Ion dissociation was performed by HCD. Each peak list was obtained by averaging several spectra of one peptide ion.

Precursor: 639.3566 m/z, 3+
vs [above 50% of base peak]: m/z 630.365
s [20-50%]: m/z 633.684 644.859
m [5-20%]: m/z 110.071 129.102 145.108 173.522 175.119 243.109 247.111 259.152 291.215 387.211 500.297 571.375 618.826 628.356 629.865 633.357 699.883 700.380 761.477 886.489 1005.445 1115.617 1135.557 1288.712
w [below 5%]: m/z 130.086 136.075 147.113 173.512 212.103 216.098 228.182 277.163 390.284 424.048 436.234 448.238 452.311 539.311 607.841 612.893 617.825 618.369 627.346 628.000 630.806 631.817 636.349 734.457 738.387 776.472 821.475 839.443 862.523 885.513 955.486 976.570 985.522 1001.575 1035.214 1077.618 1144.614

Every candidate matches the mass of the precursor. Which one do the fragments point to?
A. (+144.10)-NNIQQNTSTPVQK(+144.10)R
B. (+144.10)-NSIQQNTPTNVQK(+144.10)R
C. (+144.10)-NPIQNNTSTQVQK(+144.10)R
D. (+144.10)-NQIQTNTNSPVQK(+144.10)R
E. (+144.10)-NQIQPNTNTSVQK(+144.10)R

The peptide is (+144.10)-NQIQPNTNTSVQK(+144.10)R (E). b and y ions matched in the spectrum: 2 for A, 2 for B, 2 for C, 7 for D and 13 for E.

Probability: 99%
Fragment ions:
m/z 145.108: whole tag
m/z 175.119: y1
m/z 259.152: b1
m/z 387.211: b2
m/z 500.297: b3
m/z 539.311: y8++
m/z 628.356: b4
m/z 633.357: precursor-H2O+++
m/z 633.684: precursor-NH3+++
m/z 636.349: y10-NH3++
m/z 644.859: y10++
m/z 699.883: y11-H2O++
m/z 700.380: y11-NH3++
m/z 761.477: y5
m/z 839.443: b6
m/z 862.523: y6
m/z 976.570: y7
m/z 1077.618: y8
m/z 1288.712: y10